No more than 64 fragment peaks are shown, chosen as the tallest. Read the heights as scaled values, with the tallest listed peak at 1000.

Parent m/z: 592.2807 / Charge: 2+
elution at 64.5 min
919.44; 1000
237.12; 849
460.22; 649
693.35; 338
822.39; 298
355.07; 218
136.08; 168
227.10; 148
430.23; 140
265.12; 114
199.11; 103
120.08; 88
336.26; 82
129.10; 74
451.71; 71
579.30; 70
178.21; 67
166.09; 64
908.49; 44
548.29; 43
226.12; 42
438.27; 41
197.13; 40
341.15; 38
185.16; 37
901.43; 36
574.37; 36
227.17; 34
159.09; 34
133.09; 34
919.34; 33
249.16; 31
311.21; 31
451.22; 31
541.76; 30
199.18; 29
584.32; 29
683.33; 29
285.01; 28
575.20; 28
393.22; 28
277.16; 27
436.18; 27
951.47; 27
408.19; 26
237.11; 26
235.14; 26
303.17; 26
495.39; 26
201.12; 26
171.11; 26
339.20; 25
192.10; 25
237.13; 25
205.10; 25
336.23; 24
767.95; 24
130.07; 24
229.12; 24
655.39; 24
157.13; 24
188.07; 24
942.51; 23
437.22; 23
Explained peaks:
166.09  y1 +F
237.12  y2 +A
393.22  y3 +R
579.30  y4 +W
693.35  y5 +N
822.39  y6 +E
919.44  y7 +P
460.22  y7^2+
541.76  y8^2+ +Y
265.12  b2 +TY
901.43  y7-H2O
451.22  y7-H2O^2+
451.71  y7-NH3^2+
199.11  internal PE-CO
227.10  internal PE
341.15  internal PEN
683.33  internal PENWR
120.08  immonium F
136.08  immonium Y
159.09  immonium W
Likeliest peptide: TYPENWRAF
Est. probability: 0.99
Formula: C56H74N14O15; Calculated monoisotopic mass: 1182.5458 Da; Matched intensity: 71%; Bonds covered: 8 of 8; From protein: Elongation factor 1-gamma (EEF1G, P26641); Residues: 8-16; Measured neutral mass: 1182.547 Da; Stretches of unproven order: none

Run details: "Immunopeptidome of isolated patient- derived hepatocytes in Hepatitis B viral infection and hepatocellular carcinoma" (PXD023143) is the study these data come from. In terms of species, the sample is from Homo sapiens. Note that the peptides were measured with no protease digestion. Instrument and fragmentation method: Orbitrap Fusion Lumos, HCD.